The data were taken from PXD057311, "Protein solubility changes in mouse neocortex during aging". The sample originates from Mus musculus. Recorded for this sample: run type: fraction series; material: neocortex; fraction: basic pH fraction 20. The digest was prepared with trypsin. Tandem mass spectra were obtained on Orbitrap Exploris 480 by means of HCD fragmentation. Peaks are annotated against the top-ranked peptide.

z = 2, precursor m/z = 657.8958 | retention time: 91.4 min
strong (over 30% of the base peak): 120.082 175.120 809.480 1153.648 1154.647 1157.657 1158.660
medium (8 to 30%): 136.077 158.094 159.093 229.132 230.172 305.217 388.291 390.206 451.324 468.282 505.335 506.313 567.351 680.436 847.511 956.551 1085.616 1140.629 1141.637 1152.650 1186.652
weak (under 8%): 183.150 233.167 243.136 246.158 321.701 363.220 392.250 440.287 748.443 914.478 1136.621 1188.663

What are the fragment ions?
y1 175.120; Imm-F 120.082; b4 809.480; y4 506.313; intact tag 305.217; b2 567.351; Imm-Y 136.077; b3 680.436; b5 956.551; b1 468.282; y7 847.511; y1-NH3 158.094; internal IEF 390.206; y2-NH3 229.132; y2 246.158; a1 440.287; internal IE 243.136; y6 748.443

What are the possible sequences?
[TMTpro]-YVIEFIAR
How sure: 99%

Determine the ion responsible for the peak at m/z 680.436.
The ion observed at m/z 680.436 is b3. It represents the first 3 residues (YVI), charge 1+.